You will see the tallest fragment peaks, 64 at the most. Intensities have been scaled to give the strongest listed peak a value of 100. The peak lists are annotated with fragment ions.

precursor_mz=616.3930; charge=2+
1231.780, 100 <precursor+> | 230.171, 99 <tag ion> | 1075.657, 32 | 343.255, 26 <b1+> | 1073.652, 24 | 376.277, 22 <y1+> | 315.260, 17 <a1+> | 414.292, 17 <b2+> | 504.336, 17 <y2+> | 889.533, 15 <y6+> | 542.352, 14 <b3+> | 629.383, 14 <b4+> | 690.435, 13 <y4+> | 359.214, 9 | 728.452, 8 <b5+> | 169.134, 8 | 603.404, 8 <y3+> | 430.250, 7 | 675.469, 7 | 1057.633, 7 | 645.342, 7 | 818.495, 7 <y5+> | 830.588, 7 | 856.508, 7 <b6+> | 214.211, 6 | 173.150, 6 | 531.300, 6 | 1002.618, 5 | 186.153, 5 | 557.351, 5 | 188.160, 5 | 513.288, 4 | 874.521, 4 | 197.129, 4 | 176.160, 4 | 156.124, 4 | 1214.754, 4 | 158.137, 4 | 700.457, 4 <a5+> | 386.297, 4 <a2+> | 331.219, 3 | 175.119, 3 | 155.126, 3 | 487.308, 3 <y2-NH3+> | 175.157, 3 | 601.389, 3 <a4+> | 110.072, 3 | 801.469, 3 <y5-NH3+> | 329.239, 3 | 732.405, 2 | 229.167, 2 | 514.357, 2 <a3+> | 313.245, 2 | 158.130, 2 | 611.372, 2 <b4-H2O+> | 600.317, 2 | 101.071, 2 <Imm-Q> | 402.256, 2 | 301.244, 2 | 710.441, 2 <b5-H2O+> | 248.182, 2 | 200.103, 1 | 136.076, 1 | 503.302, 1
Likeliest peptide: (+229.16)-LAQSVQK(+229.16)
P(correct): 0.99
Modified residues: a TMT 6/10/11-plex tag on the N-terminus and a TMT 6/10/11-plex tag on K7 | Intensity explained: 65% | Cleavages seen: 6 of 6 | Taxon: Homo sapiens

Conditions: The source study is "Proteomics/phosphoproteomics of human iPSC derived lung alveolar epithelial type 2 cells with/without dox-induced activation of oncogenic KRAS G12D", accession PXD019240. The sample is from Homo sapiens. Recorded for this sample: strain: iPSC line with NKX2-1 GFP and SFTPC tdTomato reporters; material: iPSC-derived alveolar epithelial type 2 cells; genotype: doxycycline-inducible KRAS G12D in AAVS1; extract: whole proteome; tmt mix: doxycycline vs vehicle. Proteins were proteolysed with trypsin. Acquisition was done on Q Exactive HF-X. The peak lists were processed by MaxQuant, which moves fragments of known charge to their 1+ m/z.